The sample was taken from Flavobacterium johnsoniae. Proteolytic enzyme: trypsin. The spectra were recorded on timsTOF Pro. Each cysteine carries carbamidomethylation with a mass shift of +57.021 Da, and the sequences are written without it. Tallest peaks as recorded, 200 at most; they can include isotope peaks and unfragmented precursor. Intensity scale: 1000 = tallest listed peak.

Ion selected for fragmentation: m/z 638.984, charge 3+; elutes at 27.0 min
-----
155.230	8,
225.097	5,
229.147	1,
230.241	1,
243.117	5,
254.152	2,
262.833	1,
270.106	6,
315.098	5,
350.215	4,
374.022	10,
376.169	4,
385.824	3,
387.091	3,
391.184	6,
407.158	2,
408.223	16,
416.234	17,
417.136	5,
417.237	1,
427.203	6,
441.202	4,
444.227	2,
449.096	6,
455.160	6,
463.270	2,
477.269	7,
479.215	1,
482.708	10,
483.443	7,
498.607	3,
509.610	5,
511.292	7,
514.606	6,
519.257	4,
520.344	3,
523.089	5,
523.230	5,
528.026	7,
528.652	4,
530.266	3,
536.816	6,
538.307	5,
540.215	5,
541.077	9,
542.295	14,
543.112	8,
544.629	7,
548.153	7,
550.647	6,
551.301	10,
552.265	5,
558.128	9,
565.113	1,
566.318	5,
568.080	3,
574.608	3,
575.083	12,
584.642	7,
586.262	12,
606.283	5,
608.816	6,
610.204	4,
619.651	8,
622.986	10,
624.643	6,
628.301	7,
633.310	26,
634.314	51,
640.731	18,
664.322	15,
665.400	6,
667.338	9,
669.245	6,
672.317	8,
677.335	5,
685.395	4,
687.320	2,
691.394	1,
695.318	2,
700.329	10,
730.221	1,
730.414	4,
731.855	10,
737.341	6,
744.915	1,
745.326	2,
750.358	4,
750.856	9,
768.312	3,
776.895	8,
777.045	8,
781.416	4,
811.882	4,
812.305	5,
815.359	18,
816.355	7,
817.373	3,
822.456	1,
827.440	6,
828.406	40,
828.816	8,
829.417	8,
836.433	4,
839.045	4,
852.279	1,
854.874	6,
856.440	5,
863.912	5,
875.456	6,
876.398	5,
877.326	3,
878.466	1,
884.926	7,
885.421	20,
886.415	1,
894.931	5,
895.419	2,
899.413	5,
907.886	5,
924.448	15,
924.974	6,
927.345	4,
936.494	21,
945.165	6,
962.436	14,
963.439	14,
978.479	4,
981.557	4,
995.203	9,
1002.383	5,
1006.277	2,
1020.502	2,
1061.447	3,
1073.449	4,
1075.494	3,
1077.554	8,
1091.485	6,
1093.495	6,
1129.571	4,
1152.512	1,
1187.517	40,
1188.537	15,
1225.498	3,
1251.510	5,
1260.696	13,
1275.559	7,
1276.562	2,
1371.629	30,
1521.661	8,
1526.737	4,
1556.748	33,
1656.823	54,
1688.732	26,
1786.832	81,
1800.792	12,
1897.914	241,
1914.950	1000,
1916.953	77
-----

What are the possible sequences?
KMVGKPSPQFDYENFK (99%)

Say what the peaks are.
408.223 = y3; 700.329 = y5; 815.359 = y6; 962.436 = y7; 1187.517 = y9; 1371.629 = y11; 750.358 = y12++; 1556.748 = y13; 828.406 = y14++; 1786.832 = y15; 416.234 = b4; 477.269 = b9++; 884.926 = b15++; 519.257 = y4-H2O; 1073.449 = y8-NH3; 885.421 = y15-NH3++; 243.117 = b2-NH3; 936.494 = b9-NH3; 542.295 = b10-NH3++; 876.398 = b15-NH3++; 633.310 = precursor-NH3+++; 1914.950 = precursor; 417.237 = b4 isotope; 816.355 = y6 isotope; 963.439 = y7 isotope

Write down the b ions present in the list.
b4, b9 and b15.

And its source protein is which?
Thiol-disulfide isomerase or thioredoxin (SAMN05444388_101701, A0A1M5H5D7), residues 188 to 203.

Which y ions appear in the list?
y3, y5, y6, y7, y9, y11, y12, y13, y14 and y15.

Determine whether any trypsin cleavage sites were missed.
The missed-cleavage count is 1, with no cut after K1.